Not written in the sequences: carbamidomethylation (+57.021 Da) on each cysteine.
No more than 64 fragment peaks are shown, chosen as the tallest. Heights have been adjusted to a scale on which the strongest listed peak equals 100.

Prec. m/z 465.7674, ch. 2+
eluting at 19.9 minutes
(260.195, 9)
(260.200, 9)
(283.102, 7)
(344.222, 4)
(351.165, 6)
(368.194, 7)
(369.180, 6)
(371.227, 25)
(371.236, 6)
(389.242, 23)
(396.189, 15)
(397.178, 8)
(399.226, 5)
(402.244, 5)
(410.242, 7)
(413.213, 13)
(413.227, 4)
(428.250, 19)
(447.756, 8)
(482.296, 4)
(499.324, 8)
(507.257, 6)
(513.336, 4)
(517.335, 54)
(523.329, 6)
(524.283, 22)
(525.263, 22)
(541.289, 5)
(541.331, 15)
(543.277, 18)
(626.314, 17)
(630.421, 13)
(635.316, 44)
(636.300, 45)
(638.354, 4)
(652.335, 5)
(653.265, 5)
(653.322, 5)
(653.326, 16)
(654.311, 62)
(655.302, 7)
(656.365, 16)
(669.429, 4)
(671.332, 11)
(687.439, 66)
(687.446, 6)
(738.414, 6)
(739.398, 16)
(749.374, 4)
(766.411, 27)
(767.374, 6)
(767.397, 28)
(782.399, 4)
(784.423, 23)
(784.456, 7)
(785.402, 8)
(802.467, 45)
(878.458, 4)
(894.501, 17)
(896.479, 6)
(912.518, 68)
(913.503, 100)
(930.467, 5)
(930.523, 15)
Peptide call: QDGLKELK
Confidence: 99%
Modified residues: none
Theoretical neutral mass: 929.5182 Da
Precursor mass error: +2.2 ppm
Explained intensity: 50%
Backbone bonds with an ion: 7 of 7
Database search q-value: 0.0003
Protein: Ribosome-recycling factor (frr, A0A3M7TGY0)
Residues: 135-142
Species: Chryseobacterium nematophagum
Measured neutral mass: 929.520 Da
Order taken from the database: none
Annotated peaks: 687.439 [y(6)] | 654.311 [b(6)-NH3] | 517.335 [y(4)] | 802.467 [y(7)] | 767.397 [b(7)-NH3] | 766.411 [b(7)-H2O] | 371.227 [y(3)-H2O] | 784.423 [b(7)] | 389.242 [y(3)] | 525.263 [b(5)-NH3] | 524.283 [b(5)-H2O] | 428.250 [int GLKE] | 653.326 [b(6)-H2O] | 396.189 [b(4)-H2O] | 930.523 [precursor] | 630.421 [y(5)] | 671.332 [b(6)] | 260.195 [y(2)] | 499.324 [y(4)-H2O] | 397.178 [b(4)-NH3] | 784.456 [y(7)-H2O] | 283.102 [b(3)-H2O] | 669.429 [y(6)-H2O] | 344.222 [y(6)++]

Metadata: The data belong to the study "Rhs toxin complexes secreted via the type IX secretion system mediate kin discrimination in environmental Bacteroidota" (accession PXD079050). Sample organism: Chryseobacterium nematophagum. Overnight culture supernatants were filtered and proteins precipitated with TCA, then digested with trypsin by FASP. Peptides were run by nanoLC on a C18 Aurora column coupled to a timsTOF HT in DDA-PASEF mode. Experimental condition: material: culture supernatant (secreted proteins); time: overnight culture; extract: TCA precipitation. The protease here was trypsin. Data acquired on timsTOF HT.